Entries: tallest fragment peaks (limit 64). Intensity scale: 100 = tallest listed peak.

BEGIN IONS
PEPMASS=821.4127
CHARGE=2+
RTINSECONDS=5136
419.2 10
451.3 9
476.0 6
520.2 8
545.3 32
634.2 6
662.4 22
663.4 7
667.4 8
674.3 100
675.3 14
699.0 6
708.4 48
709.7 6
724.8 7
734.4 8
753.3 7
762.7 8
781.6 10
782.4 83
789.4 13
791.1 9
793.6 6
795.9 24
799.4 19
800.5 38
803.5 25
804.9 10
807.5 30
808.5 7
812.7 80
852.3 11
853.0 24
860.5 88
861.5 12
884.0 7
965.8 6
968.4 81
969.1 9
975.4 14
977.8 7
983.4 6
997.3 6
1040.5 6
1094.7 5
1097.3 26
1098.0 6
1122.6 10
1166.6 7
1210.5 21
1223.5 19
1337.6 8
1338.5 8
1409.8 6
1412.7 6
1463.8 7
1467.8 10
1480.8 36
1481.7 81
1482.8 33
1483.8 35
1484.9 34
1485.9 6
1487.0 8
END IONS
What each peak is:
| m/z | ion |
|---|---|
| 419.2 | b1 |
| 520.2 | b2 |
| 545.3 | y4 |
| 667.4 | b3 |
| 674.3 | y5 |
| 675.3 | y5 isotope |
| 782.4 | b4 |
| 789.4 | y6 |
| 812.7 | parent-H2O++ |
| 860.5 | y7 |
| 861.5 | y7 isotope |
| 968.4 | b6 |
| 975.4 | y8 |
| 1097.3 | b7 |
| 1122.6 | y9 |
| 1210.5 | b8 |
| 1223.5 | y10 |
| 1467.8 | b10 |
Sequences that fit:
1. (tmtpro)-NTFDADELWAR | 0.99
Modifications: a TMTpro tag on the N-terminus | Elemental formula: C67[13C]7H109N17[15N]2O23 | Precursor mass error: -0.7 ppm | Intensity explained: 48% | Bond coverage: 9 of 10 | Source protein: Unconventional prefoldin RPB5 interactor (Uri1, Q3TLD5) | Location: 201-211 | Protein's organism: Mus musculus | Stretches of unproven order: W9-A10

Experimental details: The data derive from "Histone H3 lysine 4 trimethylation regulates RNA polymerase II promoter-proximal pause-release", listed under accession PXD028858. This one is from Mus musculus. Sample details: strain: E14 embryonic stem cells, DPY30-mAID; material: cells; extract: immunoprecipitate; mixed conditions: vehicle (DMSO) 0 h and auxin 8 h; anti-RNA polymerase II and IgG control pull-downs. Enzyme: trypsin. Fragment spectra were generated by CID and measured on Orbitrap Fusion Lumos. Fragment tolerance: 0.5 m/z.